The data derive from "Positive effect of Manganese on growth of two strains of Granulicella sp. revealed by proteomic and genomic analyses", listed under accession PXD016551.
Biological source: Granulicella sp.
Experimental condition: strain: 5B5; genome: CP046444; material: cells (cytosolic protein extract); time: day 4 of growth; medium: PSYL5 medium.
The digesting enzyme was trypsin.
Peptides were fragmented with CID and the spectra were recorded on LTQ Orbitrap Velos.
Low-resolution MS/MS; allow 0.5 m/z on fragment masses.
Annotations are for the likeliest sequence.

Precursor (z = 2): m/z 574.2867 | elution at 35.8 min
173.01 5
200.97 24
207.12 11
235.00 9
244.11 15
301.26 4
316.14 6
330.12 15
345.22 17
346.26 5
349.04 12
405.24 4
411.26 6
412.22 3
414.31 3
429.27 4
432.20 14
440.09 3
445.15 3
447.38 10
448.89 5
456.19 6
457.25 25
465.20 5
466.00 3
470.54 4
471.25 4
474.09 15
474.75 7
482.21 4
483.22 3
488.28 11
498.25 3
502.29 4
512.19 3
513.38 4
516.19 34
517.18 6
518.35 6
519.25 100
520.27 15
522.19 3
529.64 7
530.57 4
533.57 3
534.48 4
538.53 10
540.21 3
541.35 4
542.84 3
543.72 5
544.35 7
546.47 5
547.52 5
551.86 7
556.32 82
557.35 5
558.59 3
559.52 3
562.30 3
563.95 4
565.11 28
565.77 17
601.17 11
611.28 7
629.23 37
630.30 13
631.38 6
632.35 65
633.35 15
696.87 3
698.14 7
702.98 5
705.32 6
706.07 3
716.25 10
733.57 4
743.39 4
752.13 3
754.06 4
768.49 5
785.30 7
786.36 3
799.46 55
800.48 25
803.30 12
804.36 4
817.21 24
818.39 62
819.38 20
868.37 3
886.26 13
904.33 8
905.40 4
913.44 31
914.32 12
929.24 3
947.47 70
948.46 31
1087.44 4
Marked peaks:
244.11,y2
345.22,y3
432.20,y4
519.25,y5
632.35,y6
818.39,y7
947.47,y8
200.97,b2
330.12,b3
516.19,b4
629.23,b5
716.25,b6
803.30,b7
904.33,b8
502.29,y5-NH3
498.25,b4-H2O
611.28,b5-H2O
785.30,b7-H2O
173.01,a2
488.28,a4
565.11,precursor-H2O^2+
517.18,b4 M+1
520.27,y5 M+1
630.30,b5 M+1
633.35,y6 M+1
786.36,b7-H2O M+1
804.36,b7 M+1
819.38,y7 M+1
905.40,b8 M+1
948.46,y8 M+1
Sequence: AEEWISSTPK (0.99)
Mods: none; Calculated mass: 1146.5557 Da; Error: +2.7 ppm; Backbone bonds with an ion: 7 of 9; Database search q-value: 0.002; Observed mass: 1146.559 Da; Residues whose order the peaks leave open: A1-E2, P9-K10